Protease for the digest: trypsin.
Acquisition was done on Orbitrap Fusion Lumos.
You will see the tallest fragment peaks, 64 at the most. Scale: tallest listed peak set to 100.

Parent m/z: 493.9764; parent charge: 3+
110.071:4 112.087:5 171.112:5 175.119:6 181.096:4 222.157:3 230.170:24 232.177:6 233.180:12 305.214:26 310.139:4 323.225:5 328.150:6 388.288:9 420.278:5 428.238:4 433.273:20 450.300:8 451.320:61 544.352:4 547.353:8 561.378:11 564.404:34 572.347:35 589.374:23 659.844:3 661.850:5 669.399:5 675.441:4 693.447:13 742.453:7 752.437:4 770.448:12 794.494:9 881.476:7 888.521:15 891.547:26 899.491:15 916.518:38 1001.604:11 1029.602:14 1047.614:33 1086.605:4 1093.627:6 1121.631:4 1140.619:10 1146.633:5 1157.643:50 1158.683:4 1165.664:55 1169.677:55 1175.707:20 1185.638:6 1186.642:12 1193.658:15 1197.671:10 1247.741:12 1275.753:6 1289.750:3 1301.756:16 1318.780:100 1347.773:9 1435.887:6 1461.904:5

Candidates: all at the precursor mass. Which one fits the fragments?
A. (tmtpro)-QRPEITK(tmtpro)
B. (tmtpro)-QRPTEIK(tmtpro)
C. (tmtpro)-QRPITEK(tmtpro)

B ((tmtpro)-QRPTEIK(tmtpro)). Tally of matched b and y ions: 6 for A, 9 for B and 6 for C.

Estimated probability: 99%
Fragment ions: 451.320 -> y1; 916.518 -> b5; 572.347 -> b2-NH3; 564.404 -> y2; 891.547 -> y5; 305.214 -> intact tag; 589.374 -> b2; 433.273 -> b1; 888.521 -> a5; 899.491 -> b5-NH3; 1029.602 -> b6; 693.447 -> y3; 770.448 -> b4-NH3; 1001.604 -> a6; 561.378 -> a2; 794.494 -> y4; 328.150 -> int. PTE; 669.399 -> b3-NH3; 112.087 -> imm. R-NH3; 675.441 -> y3-H2O; 310.139 -> int. PTE-H2O